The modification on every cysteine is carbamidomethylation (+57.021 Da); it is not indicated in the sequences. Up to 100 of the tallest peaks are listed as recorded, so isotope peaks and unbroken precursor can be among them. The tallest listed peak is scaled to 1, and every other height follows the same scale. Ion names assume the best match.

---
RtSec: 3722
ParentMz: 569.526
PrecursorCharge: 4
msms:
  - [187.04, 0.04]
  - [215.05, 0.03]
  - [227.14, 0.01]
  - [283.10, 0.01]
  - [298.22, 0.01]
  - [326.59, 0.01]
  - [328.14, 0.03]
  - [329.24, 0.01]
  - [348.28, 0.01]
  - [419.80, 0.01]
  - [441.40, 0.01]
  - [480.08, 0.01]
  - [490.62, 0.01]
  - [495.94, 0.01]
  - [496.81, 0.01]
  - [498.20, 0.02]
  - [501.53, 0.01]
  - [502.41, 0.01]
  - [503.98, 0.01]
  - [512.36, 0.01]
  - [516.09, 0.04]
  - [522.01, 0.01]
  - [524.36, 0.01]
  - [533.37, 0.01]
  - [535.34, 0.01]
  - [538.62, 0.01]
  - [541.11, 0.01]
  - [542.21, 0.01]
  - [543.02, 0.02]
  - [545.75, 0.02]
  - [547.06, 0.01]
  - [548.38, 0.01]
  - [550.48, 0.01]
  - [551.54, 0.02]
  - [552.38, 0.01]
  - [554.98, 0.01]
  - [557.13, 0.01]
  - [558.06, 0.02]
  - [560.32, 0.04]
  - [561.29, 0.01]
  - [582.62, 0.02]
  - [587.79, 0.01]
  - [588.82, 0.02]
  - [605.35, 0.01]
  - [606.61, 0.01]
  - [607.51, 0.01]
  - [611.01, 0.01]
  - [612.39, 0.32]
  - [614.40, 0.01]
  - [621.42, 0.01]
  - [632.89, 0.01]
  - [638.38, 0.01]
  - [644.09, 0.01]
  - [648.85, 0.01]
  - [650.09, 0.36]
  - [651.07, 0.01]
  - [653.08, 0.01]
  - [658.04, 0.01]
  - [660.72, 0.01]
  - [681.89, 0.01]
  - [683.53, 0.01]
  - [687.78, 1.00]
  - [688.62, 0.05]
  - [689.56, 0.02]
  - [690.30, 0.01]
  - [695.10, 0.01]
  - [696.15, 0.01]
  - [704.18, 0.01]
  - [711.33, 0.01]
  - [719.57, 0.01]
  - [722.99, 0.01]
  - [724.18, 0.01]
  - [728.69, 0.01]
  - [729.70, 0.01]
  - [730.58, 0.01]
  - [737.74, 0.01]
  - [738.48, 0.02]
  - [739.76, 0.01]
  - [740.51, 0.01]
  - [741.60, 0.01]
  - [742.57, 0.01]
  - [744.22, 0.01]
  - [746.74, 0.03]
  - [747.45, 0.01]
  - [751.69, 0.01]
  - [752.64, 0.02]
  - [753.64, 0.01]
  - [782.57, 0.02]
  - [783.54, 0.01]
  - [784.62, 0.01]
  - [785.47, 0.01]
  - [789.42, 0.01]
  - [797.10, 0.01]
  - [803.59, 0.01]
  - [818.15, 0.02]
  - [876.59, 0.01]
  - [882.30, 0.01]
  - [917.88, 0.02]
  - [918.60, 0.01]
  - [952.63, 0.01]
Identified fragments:
746.74,y12++
818.15,y14++ +AA
588.82,y15+++ +E
650.09,y17+++ +LA
687.78,y18+++ +L
215.05,b2 +DV
328.14,b3 +L
187.04,a2
612.39,y16+++ or b16+++
Interpretation: DVLLAEAAGCHYHVCHVSTK[Label:13C(6)15N(2)]
Conf.: 0.90
Next best: none close
Mods: a heavy SILAC label on K20 | Molecular formula: C91[13C]6H151N27[15N]2O30S2 | Explained intensity: 68% | Cleavages seen: 5 of 19 | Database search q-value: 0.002 | From protein: Dihydroorotase (pyrC, P65905) | Protein positions: 215-234 | Taxon: Staphylococcus aureus

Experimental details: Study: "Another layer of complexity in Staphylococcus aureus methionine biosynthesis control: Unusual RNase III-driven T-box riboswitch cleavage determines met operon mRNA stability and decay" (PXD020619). The sample was prepared from Staphylococcus aureus subsp. aureus str. Newman. The proteins had been digested by trypsin. Precursor fragmentation: CID. Expect fragment mass errors of up to 0.5 m/z.